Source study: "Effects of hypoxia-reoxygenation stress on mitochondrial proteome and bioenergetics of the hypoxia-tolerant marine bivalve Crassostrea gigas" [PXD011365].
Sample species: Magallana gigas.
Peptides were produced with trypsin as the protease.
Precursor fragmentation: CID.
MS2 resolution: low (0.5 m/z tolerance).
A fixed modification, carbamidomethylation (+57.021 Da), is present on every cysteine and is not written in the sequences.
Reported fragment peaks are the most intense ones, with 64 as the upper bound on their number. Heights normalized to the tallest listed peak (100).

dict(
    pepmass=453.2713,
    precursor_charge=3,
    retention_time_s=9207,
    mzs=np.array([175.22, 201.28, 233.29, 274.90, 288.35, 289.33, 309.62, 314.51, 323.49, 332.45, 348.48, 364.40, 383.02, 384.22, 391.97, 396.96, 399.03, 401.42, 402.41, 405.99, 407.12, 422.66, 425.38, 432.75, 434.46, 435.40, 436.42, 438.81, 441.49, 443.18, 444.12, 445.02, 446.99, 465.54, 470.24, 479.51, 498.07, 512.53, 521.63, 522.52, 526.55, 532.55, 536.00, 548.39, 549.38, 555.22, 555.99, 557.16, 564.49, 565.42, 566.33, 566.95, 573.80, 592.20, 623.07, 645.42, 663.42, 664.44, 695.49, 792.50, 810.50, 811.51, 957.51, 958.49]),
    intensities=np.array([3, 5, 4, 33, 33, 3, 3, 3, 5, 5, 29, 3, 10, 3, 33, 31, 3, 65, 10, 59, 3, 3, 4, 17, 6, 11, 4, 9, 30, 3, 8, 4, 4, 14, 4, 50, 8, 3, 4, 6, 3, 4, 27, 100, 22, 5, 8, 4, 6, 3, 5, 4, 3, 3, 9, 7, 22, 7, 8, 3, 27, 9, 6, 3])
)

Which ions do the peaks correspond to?
175.22 y1; 274.90 y4^2; 288.35 y2; 348.48 y5^2; 364.40 b3; 396.96 b7-H2O^2; 399.03 y6^2; 401.42 y3; 402.41 y3 13C; 405.99 b7^2; 479.51 b8^2; 498.07 y8^2; 536.00 b9^2; 548.39 y4; 549.38 y4 13C; 566.33 y9^2; 623.07 y10^2; 645.42 b6-H2O; 663.42 b6; 664.44 b6 13C; 695.49 y5; 792.50 b7-H2O; 810.50 b7; 811.51 b7 13C; 957.51 b8; 958.49 b8 13C

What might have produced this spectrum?
- ILHPTTFFLLR, 99%

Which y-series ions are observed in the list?
y1, y2, y3, y4, y5, y6, y8, y9 and y10.